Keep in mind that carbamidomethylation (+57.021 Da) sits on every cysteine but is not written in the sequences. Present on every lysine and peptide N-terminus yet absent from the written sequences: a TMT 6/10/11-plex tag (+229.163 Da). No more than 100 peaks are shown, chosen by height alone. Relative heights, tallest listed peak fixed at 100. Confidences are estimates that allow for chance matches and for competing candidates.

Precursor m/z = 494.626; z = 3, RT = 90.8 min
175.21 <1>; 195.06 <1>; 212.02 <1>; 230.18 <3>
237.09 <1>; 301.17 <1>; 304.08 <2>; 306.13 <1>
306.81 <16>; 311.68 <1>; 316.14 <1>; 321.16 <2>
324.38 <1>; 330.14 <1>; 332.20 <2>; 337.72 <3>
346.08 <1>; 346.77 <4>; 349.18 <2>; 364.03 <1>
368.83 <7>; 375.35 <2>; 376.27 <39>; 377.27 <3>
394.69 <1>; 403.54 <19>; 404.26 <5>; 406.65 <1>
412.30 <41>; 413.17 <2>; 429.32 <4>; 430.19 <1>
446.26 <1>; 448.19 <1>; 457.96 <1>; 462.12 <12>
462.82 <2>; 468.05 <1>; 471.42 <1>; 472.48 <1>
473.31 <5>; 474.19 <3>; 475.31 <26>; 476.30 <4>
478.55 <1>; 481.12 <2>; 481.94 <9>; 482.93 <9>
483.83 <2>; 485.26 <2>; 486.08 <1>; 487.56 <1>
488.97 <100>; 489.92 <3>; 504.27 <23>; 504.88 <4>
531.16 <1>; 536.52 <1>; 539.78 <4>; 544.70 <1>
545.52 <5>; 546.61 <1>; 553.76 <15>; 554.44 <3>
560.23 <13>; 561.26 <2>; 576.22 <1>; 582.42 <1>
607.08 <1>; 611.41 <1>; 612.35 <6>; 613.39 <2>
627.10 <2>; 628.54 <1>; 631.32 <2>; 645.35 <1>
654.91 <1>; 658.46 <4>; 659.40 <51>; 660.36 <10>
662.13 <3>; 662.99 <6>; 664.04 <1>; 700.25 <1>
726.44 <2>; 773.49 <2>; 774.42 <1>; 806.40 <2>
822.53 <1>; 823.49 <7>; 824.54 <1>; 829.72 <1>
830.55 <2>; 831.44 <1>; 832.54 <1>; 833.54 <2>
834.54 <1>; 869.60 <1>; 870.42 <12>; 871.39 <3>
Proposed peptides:
* AQMVPNHVK - very strong
Molecular formula: C60[13C]8H114N16[15N]2O16S | Calculated monoisotopic mass: 1480.8590 Da | Intensity explained: 70% | Cleavages seen: 7 of 8 | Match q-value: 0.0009 | Protein match: Epoxide hydrolase 1 (Ephx1, P07687) | Location: 236-244 | Taxon: Rattus norvegicus | Observed mass: 1480.856 Da
Interpreted peaks:
mz,ion
306.81,y3++
321.16,b4-H2O++
376.27,y1+
377.27,y1+ M+1
412.30,y5++
429.32,b2+
430.19,b2+ M+1
462.12,y6++
475.31,y2+
476.30,y2+ M+1
488.97,precursor-H2O+++
504.27,b7++
553.76,b8++
560.23,b3+
561.26,b3+ M+1
612.35,y3+
613.39,y3+ M+1
659.40,b4+
660.36,b4+ M+1
726.44,y4+
823.49,y5+
824.54,y5+ M+1
870.42,b6+
871.39,b6+ M+1

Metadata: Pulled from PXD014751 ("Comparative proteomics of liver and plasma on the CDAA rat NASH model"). The sample was prepared from Rattus norvegicus. Sample details: strain: Han Wistar (RjHan:WI); time: 12 weeks on diet; diet: CDAA and CSAA animals mixed in one TMT plex. Digestion: trypsin. Run on Orbitrap Fusion Lumos, fragmented with CID. Expect fragment mass errors of up to 0.5 m/z.